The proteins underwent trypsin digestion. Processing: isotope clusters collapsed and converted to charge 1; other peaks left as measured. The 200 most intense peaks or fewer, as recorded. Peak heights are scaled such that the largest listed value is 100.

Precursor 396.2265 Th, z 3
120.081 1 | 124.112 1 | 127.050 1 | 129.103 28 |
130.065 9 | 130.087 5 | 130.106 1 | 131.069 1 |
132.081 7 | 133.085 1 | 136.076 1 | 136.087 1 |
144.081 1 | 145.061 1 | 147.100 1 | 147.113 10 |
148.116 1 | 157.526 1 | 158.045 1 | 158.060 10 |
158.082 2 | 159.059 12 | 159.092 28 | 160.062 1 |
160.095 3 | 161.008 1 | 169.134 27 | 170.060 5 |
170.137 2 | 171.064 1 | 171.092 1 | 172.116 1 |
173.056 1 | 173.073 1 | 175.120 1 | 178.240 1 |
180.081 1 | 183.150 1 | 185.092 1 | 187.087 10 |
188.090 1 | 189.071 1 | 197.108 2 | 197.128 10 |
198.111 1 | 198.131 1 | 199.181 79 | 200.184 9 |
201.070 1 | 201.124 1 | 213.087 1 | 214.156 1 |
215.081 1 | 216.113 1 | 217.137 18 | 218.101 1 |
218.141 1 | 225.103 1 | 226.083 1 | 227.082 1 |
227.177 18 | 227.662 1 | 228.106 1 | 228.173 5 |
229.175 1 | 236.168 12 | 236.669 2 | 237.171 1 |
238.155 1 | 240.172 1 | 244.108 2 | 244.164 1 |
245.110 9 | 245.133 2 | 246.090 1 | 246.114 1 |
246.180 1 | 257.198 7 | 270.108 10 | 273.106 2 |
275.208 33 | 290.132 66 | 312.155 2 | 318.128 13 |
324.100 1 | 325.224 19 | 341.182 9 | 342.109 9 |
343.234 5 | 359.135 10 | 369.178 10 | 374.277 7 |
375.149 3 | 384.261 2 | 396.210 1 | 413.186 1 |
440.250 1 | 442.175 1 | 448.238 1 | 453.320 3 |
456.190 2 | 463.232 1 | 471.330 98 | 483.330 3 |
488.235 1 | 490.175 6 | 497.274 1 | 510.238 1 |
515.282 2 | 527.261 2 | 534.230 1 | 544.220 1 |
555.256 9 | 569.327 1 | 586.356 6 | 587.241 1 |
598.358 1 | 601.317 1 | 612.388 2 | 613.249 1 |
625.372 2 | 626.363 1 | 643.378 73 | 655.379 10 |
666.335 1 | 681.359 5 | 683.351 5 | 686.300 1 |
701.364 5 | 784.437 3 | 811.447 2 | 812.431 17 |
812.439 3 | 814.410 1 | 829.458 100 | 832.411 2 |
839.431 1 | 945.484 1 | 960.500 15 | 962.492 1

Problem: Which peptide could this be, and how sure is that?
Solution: LIMWGDPVKK
Confidence: firm, 99%
Other contenders: -

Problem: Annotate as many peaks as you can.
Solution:
| m/z | ion |
|---|---|
| 147.113 | y1 |
| 275.208 | y2 |
| 374.277 | y3 |
| 471.330 | y4 |
| 236.168 | y4(2+) |
| 586.356 | y5 |
| 643.378 | y6 |
| 829.458 | y7 |
| 960.500 | y8 |
| 227.177 | b2 |
| 601.317 | b5 |
| 129.103 | y1-H2O |
| 130.087 | y1-NH3 |
| 257.198 | y2-H2O |
| 453.320 | y4-H2O |
| 569.327 | y5-NH3 |
| 625.372 | y6-H2O |
| 811.447 | y7-H2O |
| 812.431 | y7-NH3 |
| 199.181 | a2 |
| 145.061 | internal-GD-CO |
| 169.134 | internal-PV-CO |
| 173.056 | internal-GD |
| 185.092 | internal-DP-CO |
| 197.128 | internal-PV |
| 213.087 | internal-DP |
| 216.113 | internal-WG-CO |
| 217.137 | internal-IM-CO |
| 228.173 | internal-VK |
| 244.108 | internal-WG |
| 245.133 | internal-IM |
| 270.108 | internal-GDP |
| 290.132 | internal-MW-CO |
| 312.155 | internal-DPV |
| 318.128 | internal-MW |
| 325.224 | internal-PVK |
| 359.135 | internal-WGD |
| 369.178 | internal-GDPV |
| 375.149 | internal-MWG |
| 440.250 | internal-DPVK |
| 456.190 | internal-WGDP |
| 488.235 | internal-IMWG |
| 490.175 | internal-MWGD |
| 159.092 | immonium W |
| 130.106 | y1-H2O 13C |
| 148.116 | y1 13C |
| 160.095 | immonium W 13C |
| 170.137 | internal-PV-CO 13C |
| 198.131 | internal-PV 13C |
| 200.184 | a2 13C |
| 218.141 | internal-IM-CO 13C |
| 229.175 | internal-VK 13C |
| 236.669 | y4(2+) 13C |
| 237.171 | y4(2+) 13C2 |

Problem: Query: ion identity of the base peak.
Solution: m/z 829.458 is y7: the last 7 residues (WGDPVKK), charge 1+.

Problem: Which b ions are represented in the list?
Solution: b2 and b5.